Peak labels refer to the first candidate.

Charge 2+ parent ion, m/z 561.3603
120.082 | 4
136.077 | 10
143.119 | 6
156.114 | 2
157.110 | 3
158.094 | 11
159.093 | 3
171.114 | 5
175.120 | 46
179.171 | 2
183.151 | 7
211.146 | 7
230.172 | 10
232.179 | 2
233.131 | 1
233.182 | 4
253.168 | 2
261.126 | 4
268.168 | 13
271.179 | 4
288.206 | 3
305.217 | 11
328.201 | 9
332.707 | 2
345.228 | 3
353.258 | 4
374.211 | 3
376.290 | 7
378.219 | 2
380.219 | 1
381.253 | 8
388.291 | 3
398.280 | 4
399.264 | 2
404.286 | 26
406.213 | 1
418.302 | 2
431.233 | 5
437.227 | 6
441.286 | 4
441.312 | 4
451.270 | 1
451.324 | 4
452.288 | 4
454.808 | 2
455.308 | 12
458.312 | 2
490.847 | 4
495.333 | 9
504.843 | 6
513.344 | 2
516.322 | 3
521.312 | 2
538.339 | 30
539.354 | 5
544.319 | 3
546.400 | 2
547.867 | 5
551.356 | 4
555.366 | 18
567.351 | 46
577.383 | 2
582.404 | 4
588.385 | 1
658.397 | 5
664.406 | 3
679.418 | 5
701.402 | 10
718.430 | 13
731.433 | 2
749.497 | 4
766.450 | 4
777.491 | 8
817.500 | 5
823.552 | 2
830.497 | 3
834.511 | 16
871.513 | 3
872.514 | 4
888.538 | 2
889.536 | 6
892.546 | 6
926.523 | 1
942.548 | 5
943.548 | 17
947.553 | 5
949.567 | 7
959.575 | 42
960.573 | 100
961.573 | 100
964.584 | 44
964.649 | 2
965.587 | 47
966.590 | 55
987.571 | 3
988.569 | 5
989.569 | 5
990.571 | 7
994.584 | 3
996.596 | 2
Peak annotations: 136.077 Y immonium | 157.110 y1-H2O | 158.094 y1-NH3 | 175.120 y1 | 268.168 int. PLG | 271.179 y2-NH3 | 288.206 y2 | 305.217 intact tag | 328.201 y3-NH3 | 345.228 y3 | 374.211 int. YPL | 376.290 a1 | 381.253 int. PLGL | 404.286 b1 | 431.233 int. YPLG | 441.286 y4-NH3 | 458.312 y4 | 538.339 y5-NH3 | 539.354 a2 | 555.366 y5 | 567.351 b2 | 664.406 b3 | 701.402 y6-NH3 | 718.430 y6 | 749.497 a4 | 777.491 b4 | 834.511 b5
Interpretation: [+304.2071]-VYPLGLR - 0.99
Modified residues: a TMTpro tag on the N-terminus
Molecular formula: C47[13C]7H89N11[15N]2O12
Monoisotopic mass: 1120.6929 Da
Mass error: +11.7 ppm
Backbone bonds with an ion: 6 of 6
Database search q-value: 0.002
Taxon: Mus musculus
Neutral mass: 1120.706 Da
Order taken from the database: none

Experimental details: This sample is of Mus musculus origin. The sample: run type: fraction series; material: neocortex; fraction: basic pH fraction 20. The proteins had been digested by trypsin. The peptide ions were fragmented by HCD; the mass spectrometer was Orbitrap Exploris 480.